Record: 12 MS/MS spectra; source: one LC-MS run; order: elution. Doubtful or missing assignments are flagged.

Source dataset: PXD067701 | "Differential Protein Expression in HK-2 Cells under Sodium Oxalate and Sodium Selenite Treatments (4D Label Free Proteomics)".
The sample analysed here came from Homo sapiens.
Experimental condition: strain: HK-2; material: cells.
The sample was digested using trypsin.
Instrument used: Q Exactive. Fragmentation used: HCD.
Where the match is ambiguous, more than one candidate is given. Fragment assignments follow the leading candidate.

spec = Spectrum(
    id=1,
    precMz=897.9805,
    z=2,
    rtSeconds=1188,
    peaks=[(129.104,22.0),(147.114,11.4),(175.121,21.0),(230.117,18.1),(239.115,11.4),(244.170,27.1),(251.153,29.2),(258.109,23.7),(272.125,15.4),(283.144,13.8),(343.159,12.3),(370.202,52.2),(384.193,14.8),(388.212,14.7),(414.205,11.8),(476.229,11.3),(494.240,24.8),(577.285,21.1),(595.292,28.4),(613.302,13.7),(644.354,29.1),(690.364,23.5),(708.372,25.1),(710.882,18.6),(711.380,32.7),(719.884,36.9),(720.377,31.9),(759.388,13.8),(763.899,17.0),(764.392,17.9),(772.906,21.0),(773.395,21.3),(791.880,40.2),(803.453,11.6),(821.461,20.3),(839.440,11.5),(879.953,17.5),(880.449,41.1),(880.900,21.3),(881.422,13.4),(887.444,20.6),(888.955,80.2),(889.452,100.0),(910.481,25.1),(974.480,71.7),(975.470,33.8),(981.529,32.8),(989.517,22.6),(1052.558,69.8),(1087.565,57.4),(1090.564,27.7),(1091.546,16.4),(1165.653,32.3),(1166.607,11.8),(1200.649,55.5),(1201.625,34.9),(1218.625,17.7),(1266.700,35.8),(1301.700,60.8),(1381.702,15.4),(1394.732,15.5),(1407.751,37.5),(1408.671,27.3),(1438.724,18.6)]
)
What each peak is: y1 (175.121), y6 (644.354), y7 (759.388), y8 (887.444), y9 (974.480), y10 (1087.565), y11 (1200.649), y12 (1301.700), y13 2+ (719.884), b2 (258.109), b4 (494.240), b5 (595.292), b6 (708.372), b7 (821.461), y13-H2O 2+ (710.882), b4-H2O (476.229), b5-H2O (577.285), b6-H2O (690.364), b7-H2O (803.453), a2 (230.117), precursor-H2O 2+ (888.955), precursor-NH3 2+ (889.452), internal HT (239.115)
Best hit: EQVHTLLSQDQAQAAR (confidence 90%)
Neutral mass: 1793.946 Da

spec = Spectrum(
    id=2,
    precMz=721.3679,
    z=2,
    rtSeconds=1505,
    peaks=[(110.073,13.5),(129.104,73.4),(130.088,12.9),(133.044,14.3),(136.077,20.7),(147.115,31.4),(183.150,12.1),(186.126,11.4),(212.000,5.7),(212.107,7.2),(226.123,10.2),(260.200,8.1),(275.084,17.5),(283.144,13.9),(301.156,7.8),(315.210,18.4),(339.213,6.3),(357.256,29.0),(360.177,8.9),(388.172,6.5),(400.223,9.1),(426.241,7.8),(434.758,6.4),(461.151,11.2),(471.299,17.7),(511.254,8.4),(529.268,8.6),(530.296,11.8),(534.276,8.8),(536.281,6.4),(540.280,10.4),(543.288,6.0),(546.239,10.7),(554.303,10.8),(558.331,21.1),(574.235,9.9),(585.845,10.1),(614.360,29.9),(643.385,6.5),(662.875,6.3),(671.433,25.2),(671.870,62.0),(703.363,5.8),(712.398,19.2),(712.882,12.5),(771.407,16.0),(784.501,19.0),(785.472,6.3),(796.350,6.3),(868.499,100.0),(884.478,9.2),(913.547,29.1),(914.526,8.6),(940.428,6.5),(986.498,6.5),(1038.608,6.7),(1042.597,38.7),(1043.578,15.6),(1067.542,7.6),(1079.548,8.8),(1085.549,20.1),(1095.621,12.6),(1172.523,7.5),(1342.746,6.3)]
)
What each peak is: y1 (147.115), y3 (315.210), y5 (530.296), y6 (643.385), y8 (868.499), y10 (1038.608), y11 (1095.621), b5 (461.151), b6 (574.235), y1-H2O (129.104), y1-NH3 (130.088), y4-NH3 (426.241), a6 (546.239), internal C[+57.0215]GG (275.084), internal C[+57.0215]GGL (388.172), internal PQISQ (554.303), C(cam) immonium (133.044)
Best hit: ADC[+57.0215]GGLPQISQPAK (confidence 99%)
Neutral mass: 1440.721 Da

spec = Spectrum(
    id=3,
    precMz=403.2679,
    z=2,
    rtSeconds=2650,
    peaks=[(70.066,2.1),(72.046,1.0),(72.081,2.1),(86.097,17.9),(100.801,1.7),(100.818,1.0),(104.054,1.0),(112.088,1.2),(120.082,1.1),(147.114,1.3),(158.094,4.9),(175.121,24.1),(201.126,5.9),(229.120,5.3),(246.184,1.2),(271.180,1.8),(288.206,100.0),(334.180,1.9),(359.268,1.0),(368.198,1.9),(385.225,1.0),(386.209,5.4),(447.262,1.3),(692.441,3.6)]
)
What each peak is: y1 (147.114), y2 (246.184), y3 (359.268), y6 (692.441), b3 (334.180), b4 (447.262), V immonium (72.081), L/I immonium (86.097)
Best hit: IGYLLVK (confidence 85%); alternatively anything else (confidence 15%)
Neutral mass: 804.521 Da

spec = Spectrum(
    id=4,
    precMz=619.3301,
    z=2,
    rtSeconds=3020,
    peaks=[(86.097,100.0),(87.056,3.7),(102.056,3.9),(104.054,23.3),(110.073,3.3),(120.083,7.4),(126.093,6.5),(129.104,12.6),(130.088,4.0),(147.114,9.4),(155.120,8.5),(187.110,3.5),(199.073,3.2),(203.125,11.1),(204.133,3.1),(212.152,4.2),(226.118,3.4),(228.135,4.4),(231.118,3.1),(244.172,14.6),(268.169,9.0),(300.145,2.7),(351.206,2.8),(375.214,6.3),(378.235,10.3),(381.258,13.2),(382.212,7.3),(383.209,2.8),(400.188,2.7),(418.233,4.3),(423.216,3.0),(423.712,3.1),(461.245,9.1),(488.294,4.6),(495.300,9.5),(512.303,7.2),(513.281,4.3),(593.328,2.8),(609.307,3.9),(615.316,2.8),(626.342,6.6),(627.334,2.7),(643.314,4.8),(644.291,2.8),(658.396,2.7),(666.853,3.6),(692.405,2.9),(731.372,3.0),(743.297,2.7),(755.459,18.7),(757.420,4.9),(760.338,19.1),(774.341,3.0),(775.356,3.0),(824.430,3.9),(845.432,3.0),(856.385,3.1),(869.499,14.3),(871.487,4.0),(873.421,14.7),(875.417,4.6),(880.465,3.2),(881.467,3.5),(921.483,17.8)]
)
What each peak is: y1 (147.114), y2 (204.133), y3 (351.206), y5 (593.328), y6 (692.405), b7 (774.341), y1-H2O (129.104), y1-NH3 (130.088), y2-NH3 (187.110), b2-H2O (199.073), a1 (102.056), L/I immonium (86.097), F immonium (120.083)
Best hit: ESVTEVEIFGK (confidence 60%); alternatively anything else (confidence 40%)
Neutral mass: 1236.646 Da

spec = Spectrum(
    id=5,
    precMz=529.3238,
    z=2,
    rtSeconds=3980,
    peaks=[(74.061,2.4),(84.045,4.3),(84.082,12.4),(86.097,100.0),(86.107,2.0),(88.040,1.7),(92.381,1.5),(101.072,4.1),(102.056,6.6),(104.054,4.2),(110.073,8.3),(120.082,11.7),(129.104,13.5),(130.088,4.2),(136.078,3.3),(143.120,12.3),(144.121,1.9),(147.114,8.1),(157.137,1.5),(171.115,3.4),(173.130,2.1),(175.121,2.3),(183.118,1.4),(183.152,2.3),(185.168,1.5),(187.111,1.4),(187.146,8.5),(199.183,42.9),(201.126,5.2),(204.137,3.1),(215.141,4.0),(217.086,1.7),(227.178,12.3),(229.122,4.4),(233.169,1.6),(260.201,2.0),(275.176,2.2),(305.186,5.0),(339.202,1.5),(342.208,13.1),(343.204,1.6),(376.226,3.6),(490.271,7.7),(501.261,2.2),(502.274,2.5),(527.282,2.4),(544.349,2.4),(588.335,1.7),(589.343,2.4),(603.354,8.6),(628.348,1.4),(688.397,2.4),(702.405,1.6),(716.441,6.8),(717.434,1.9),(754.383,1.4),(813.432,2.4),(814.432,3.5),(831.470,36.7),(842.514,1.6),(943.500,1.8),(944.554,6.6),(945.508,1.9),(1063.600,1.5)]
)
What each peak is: y1 (147.114), y2 (204.137), y3 (305.186), y4 (376.226), y5 (490.271), y6 (603.354), y7 (716.441), y8 (831.470), y9 (944.554), b2 (227.178), b3 (342.208), y1-H2O (129.104), y1-NH3 (130.088), y2-NH3 (187.111), y8-NH3 (814.432), a2 (199.183), internal LD-CO (201.126), internal LD (229.122), T immonium (74.061), K-NH3 immonium (84.082), L/I immonium (86.097), D immonium (88.040)
Best hit: LLDLLNATGK (confidence 99%)
Neutral mass: 1056.633 Da

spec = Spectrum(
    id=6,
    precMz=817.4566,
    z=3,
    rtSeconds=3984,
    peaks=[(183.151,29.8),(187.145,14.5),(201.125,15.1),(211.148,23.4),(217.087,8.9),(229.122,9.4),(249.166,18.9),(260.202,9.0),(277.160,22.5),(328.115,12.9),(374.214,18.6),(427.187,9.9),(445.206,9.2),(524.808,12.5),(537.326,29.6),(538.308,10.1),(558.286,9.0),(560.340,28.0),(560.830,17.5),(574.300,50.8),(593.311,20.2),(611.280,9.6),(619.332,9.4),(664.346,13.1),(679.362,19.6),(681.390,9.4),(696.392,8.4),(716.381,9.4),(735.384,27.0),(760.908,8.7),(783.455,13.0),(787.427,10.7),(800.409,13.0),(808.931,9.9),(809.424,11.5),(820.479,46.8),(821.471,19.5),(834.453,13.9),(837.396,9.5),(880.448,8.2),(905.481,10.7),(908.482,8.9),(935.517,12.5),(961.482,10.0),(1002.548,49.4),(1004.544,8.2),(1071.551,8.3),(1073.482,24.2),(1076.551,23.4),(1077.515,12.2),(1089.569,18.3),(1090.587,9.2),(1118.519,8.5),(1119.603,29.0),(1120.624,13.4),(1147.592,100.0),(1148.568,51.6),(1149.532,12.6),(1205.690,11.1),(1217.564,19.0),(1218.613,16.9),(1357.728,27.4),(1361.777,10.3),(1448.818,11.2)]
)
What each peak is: y5 (593.311), y6 (664.346), y7 (735.384), y8 (834.453), y9 (905.481), y10 (1002.548), y11 (1089.569), y12 (1218.613), b7 (783.455), b10 2+ (524.808), b13 (1361.777), b13 2+ (681.390), b14 (1448.818), b16 2+ (808.931), y11-H2O (1071.551), b14-NH3 2+ (716.381), b21-H2O 2+ (1004.544)
Best hit: PGYVRPLPPAAIESPAVAAPAYSR (confidence 90%)
Neutral mass: 2449.348 Da

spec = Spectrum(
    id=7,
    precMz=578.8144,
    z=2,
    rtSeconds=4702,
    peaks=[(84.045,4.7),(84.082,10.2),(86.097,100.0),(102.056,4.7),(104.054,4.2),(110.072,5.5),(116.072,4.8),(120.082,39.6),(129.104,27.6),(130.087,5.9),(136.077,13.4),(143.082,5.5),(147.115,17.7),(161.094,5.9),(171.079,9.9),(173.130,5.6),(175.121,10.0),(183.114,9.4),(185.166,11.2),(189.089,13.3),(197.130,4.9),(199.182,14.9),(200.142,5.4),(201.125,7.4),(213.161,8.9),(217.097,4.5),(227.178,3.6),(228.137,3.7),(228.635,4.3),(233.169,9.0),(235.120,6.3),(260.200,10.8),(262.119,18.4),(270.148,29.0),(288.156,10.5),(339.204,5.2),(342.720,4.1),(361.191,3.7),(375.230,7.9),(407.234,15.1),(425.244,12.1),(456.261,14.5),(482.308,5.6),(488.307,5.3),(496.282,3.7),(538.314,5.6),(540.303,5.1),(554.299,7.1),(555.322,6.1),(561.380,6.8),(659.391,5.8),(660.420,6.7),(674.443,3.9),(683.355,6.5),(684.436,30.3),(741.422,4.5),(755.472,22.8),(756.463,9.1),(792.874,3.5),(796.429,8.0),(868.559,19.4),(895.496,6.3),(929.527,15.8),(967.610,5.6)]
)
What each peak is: y1 (147.115), y3 (407.234), y4 (554.299), y5 (683.355), y6 (796.429), y7 (895.496), b2 (262.119), b3 (361.191), y1-H2O (129.104), y1-NH3 (130.087), b4-H2O (456.261), E-H2O immonium (84.045), K-NH3 immonium (84.082), L/I immonium (86.097), E immonium (102.056), F immonium (120.082), Y immonium (136.077)
Best hit: FNVIEFPYK (confidence 98%)
Neutral mass: 1155.614 Da

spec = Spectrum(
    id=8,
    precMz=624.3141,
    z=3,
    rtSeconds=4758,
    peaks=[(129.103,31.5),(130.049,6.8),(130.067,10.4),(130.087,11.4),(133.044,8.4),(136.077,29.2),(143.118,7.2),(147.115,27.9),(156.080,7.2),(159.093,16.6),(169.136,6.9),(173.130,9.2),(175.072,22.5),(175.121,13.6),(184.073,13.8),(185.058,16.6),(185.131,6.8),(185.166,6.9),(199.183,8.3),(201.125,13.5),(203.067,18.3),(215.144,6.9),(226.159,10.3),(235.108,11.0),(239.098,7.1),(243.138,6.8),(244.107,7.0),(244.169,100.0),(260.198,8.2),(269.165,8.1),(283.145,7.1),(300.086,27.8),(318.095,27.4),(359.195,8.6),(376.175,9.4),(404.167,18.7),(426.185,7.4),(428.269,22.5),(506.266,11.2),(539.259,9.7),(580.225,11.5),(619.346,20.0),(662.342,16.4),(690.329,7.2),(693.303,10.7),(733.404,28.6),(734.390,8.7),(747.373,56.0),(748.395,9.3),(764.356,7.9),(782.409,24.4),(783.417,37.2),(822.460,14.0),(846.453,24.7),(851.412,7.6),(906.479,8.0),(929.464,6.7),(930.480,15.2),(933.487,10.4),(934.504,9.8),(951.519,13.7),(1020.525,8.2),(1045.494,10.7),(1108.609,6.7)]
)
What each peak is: y1 (147.115), y5 (662.342), y8 (933.487), y9 (1020.525), b6 (580.225), b7 (693.303), y1-NH3 (130.087), C(cam) immonium (133.044), W immonium (159.093)
Best hit: FGC[+57.0215]GSAIASSSLATEWVK (confidence 85%); alternatively anything else (confidence 15%)
Neutral mass: 1869.920 Da

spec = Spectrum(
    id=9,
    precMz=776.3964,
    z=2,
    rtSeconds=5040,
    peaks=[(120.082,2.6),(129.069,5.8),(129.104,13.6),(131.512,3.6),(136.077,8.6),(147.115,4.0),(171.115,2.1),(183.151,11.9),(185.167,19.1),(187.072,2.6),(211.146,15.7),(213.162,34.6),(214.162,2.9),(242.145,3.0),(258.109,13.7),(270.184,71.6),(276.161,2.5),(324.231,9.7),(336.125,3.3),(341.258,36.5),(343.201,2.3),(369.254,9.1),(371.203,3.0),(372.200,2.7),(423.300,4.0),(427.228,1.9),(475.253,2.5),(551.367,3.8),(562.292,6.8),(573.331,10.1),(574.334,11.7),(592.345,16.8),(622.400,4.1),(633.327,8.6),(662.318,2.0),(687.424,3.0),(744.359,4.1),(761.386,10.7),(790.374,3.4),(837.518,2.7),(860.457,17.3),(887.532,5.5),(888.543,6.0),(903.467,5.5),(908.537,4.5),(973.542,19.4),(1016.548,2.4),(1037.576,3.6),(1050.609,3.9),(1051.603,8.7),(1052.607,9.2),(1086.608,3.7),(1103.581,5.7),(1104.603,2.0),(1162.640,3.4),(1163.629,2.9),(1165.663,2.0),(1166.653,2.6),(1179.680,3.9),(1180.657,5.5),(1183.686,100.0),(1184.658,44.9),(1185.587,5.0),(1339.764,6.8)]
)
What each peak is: y6 (662.318), y7 (790.374), y8 (903.467), y9 (1016.548), y10 (1103.581), b3 (336.125), Y immonium (136.077)
Best hit: DGYLSLLQDSGEVR (confidence 65%); alternatively anything else (confidence 35%)
Neutral mass: 1550.778 Da

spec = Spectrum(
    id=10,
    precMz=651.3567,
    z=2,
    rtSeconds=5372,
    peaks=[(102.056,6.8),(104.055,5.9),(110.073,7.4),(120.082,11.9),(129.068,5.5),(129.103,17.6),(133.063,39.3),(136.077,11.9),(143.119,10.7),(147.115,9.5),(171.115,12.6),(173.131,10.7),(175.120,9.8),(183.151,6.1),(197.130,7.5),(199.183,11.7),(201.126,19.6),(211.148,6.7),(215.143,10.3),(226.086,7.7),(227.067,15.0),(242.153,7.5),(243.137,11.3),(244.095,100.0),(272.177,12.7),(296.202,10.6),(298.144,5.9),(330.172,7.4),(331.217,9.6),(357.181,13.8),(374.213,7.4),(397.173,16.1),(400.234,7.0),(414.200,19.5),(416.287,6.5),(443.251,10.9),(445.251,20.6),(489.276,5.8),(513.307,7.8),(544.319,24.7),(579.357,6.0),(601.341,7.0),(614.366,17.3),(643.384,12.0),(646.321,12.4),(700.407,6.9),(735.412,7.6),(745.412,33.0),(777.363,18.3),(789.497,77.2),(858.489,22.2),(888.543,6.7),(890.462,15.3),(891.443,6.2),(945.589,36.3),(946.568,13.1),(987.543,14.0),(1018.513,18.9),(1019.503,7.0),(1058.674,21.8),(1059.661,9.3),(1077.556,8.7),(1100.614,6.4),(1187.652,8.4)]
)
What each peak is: y1 (175.120), y6 (646.321), y7 (777.363), y10 (1018.513), b2 (171.115), a2 (143.119), E immonium (102.056), M immonium (104.055)
Best hit: GLLGALMAEDGVR (confidence 90%)
Neutral mass: 1300.699 Da

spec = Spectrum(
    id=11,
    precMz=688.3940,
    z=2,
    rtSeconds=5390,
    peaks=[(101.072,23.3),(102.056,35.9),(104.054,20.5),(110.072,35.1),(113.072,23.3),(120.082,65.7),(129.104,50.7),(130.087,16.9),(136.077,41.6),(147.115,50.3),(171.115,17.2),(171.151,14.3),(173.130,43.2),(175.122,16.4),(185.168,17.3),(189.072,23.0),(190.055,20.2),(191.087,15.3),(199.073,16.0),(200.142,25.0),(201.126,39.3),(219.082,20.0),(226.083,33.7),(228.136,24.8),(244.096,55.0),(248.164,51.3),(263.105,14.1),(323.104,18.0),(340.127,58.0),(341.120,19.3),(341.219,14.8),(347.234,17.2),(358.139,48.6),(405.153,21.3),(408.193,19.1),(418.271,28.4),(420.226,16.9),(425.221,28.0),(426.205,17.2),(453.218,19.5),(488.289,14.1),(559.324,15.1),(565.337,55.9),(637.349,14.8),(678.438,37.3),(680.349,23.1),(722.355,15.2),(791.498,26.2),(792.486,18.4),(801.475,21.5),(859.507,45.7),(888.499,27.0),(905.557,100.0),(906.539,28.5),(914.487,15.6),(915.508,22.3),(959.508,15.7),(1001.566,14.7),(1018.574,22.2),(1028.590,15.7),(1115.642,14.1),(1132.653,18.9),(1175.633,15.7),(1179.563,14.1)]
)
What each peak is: y1 (147.115), y2 (248.164), y3 (347.234), y4 (418.271), y5 (565.337), y6 (678.438), y8 (905.557), b2 (244.096), b3 (358.139), y1-H2O (129.104), y1-NH3 (130.087), y10-NH3 (1115.642), b2-H2O (226.083), b3-H2O (340.127), b3-NH3 (341.120), b4-H2O (453.218), b6-H2O (680.349), a1 (102.056), internal AV (171.115), internal VT-CO (173.130), internal NI-CO (200.142), internal VT (201.126), internal NI (228.136), internal NLIF (488.289), F immonium (120.082)
Best hit: ENNINLIFAVTK (confidence 99%)
Neutral mass: 1374.773 Da

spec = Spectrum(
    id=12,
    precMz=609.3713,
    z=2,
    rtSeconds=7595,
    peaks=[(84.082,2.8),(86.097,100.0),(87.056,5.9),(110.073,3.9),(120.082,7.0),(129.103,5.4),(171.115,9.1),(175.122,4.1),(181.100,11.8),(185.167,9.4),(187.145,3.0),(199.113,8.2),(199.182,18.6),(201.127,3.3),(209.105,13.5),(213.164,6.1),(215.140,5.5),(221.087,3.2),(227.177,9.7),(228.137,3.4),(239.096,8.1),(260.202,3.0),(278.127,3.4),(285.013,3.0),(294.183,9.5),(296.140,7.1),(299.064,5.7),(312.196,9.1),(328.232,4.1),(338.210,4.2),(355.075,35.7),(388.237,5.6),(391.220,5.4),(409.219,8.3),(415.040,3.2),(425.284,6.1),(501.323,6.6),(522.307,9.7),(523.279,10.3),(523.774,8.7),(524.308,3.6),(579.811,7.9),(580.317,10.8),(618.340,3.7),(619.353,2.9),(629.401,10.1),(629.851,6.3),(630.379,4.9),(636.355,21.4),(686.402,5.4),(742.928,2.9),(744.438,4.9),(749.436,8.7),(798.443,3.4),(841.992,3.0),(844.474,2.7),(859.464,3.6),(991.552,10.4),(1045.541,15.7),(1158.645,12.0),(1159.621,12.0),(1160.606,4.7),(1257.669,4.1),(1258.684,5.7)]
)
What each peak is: none
Best hit: unassigned
Neutral mass: 1216.728 Da